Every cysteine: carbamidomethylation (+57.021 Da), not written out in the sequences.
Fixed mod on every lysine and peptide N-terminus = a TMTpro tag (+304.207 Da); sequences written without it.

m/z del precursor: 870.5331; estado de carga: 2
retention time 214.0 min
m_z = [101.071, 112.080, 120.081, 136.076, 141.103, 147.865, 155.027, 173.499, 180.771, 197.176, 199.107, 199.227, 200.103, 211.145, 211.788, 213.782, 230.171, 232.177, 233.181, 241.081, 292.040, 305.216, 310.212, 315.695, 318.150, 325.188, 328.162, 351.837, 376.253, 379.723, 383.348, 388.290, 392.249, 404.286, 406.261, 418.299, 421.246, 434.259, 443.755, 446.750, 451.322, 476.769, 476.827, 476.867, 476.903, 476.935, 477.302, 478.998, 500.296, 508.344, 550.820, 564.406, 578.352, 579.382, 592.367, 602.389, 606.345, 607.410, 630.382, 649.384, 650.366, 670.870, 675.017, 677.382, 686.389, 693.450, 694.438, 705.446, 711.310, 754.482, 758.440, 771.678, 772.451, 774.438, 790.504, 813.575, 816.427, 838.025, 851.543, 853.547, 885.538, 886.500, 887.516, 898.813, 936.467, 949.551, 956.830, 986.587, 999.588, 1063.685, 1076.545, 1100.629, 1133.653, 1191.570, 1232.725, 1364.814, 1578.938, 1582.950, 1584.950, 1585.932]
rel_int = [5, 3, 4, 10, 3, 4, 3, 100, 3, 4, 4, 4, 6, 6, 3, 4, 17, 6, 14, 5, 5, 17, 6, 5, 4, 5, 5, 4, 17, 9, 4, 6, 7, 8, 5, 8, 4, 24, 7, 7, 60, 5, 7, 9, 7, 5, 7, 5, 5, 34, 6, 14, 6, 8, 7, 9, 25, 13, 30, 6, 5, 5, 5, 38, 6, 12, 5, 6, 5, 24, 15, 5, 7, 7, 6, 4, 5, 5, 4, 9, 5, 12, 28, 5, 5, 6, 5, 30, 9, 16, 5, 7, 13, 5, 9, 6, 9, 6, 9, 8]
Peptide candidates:
* ATEAPLVFVGK 99%
Modifications: only the fixed ones
Elemental formula: C69[13C]14H136N14[15N]4O21
Intensity explained: 37%
Protein: Cytosol aminopeptidase (Lap3, Q9CPY7)
Residues: 272-282
Measured neutral mass: 1739.052 Da
Order not fixed by the main ion series: none
Annotation: 120.08 F immonium | 305.22 intact tag | 310.21 int PLV | 376.25 b1 | 451.32 y1 | 477.30 b2 | 508.34 y2 | 578.35 a3 | 606.35 b3 | 607.41 y3 | 649.38 a4 | 677.38 b4 | 754.48 y4 | 774.44 b5 | 853.55 y5 | 887.52 b6 | 986.59 b7 | 1063.69 y7 | 1133.65 b8 | 1232.73 b9 | 1364.81 y10

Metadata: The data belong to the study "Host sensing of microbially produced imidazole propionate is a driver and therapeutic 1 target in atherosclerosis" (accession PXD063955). The analysed material came from Mus musculus. The peptides come from proteins digested with trypsin. Fragmentation: HCD; instrument: Orbitrap Fusion.